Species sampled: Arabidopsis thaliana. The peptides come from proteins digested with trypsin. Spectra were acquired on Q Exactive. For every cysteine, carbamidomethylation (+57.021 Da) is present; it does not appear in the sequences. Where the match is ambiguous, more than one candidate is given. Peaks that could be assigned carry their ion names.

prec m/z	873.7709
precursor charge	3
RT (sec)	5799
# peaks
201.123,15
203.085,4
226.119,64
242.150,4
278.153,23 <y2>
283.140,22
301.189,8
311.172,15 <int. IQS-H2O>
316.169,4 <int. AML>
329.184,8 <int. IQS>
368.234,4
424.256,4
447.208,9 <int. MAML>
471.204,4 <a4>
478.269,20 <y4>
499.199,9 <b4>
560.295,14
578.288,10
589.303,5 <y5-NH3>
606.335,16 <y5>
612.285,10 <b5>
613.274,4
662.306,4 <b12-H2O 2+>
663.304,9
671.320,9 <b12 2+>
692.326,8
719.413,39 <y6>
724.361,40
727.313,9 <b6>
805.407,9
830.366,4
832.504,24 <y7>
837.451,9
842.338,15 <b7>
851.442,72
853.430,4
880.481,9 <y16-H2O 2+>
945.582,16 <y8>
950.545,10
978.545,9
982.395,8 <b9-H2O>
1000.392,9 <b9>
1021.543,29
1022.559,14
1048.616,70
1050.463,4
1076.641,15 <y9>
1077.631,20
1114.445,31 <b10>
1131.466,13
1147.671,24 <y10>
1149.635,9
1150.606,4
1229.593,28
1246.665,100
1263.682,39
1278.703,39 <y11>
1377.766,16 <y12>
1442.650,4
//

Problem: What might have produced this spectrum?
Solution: VM(+15.99)DHLDDGTNKVMAMLIIQSIMK, probability 99%